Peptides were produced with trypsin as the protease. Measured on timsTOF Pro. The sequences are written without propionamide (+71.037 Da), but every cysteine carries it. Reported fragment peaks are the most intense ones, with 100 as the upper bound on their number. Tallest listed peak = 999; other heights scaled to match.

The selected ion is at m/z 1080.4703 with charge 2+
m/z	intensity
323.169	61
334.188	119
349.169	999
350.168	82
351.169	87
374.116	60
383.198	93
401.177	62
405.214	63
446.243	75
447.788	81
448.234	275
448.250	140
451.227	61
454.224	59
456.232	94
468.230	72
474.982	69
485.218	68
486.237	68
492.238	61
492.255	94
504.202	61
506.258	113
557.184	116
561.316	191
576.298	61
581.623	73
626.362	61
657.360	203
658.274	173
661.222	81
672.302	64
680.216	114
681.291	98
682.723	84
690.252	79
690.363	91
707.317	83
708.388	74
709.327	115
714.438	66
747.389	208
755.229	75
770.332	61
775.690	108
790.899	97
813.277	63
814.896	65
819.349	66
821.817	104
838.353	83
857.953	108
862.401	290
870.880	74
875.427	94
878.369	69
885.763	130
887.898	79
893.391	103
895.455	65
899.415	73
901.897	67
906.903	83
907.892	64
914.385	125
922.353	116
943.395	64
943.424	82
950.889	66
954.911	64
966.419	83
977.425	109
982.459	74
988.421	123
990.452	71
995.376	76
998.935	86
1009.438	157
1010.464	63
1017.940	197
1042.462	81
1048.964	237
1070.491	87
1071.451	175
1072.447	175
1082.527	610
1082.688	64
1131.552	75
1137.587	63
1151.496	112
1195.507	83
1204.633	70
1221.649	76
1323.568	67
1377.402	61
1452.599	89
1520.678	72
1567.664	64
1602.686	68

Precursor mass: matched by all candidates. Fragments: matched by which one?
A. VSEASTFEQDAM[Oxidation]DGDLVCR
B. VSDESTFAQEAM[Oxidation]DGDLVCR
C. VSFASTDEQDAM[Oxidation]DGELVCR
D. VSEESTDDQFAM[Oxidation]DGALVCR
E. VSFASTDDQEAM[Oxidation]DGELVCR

C fits best. The counts of b and y ions that match are 3 for A, 5 for B, 15 for C, 3 for D and 13 for E.

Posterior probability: 0.99
Ions assigned:
349.169	y2+
405.214	b4+
448.234	y3+
492.238	b5+
561.316	y4+
690.363	y5+
747.389	y6+
819.349	b8-H2O+
862.401	y7+
878.369	y15++
1009.438	y8+
1071.451	p-H2O++
1151.496	b11+
1195.507	y10+
1323.568	y11+
1452.599	y12+
1567.664	y13+